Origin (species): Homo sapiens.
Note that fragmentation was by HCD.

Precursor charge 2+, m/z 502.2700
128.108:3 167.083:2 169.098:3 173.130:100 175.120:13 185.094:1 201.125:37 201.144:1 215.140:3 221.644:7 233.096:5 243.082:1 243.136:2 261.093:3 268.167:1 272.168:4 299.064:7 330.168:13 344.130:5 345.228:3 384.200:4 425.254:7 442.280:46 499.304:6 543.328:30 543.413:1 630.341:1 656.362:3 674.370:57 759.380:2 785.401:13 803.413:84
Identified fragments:
- 173.13: a2
- 803.41: y7
- 674.37: y6
- 442.28: y4
- 201.13: b2
- 543.33: y5
- 785.40: y7-H2O
- 175.12: y1
- 330.17: b3
- 425.25: y4-NH3
- 221.64: y4++
- 233.10: internal MT
- 272.17: y5++
- 656.36: y6-H2O
- 261.09: internal EM
- 345.23: y3
- 169.10: internal PA
- 215.14: internal LE-CO
- 243.14: internal LE
- 268.17: internal PAV
- 243.08: internal EM-H2O
Best hit: SLEMTPAVR (confident)
PTMs: none
Formula: C42H74N12O14S
Matched intensity: 93%
Backbone bonds with an ion: 6 of 8
From protein: Heme oxygenase 1 (HMOX1, P09601)
Protein positions: 188-196
Species: Homo sapiens
Neutral mass: 1002.525 Da
Stretches of unproven order: S1-L2, A7-V8